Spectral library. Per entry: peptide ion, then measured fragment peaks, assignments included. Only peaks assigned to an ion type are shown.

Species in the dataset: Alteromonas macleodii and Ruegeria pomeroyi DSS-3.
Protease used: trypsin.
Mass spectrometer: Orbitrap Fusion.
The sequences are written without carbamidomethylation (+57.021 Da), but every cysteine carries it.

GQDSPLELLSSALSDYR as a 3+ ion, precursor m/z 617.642
158.09 7% "a2",
169.06 13% "b2-NH3",
175.12 14% "y1",
183.15 8% "PL-CO internal",
185.13 7% "AL internal",
186.09 32% "b2",
201.12 8% "LS internal",
211.14 9% "PL internal",
227.17 7% "LL internal",
243.13 7% "LE internal",
338.18 100% "y2",
340.19 13% "PLE internal",
453.27 11% "PLEL internal",
540.24 39% "y4",
653.33 43% "y5",
724.37 16% "y6",
727.33 14% "b7",
811.40 27% "y7",
898.43 57% "y8"
ID confidence: near certain

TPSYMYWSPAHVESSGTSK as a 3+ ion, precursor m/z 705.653
159.09 72% "immonium W",
171.11 100% "a2",
199.11 92% "b2",
348.15 49% "PSY internal",
382.14 27% "SYM internal",
466.23 60% "y9²⁺",
550.27 46% "y11²⁺",
566.27 23% "y6",
593.79 86% "y12²⁺",
677.31 25% "y7-H2O",
686.82 50% "y13²⁺",
695.32 72% "y7",
768.36 61% "y14²⁺",
794.39 69% "y8",
931.45 26% "y9",
1099.53 59% "y11",
1186.57 72% "y12"
ID confidence: near certain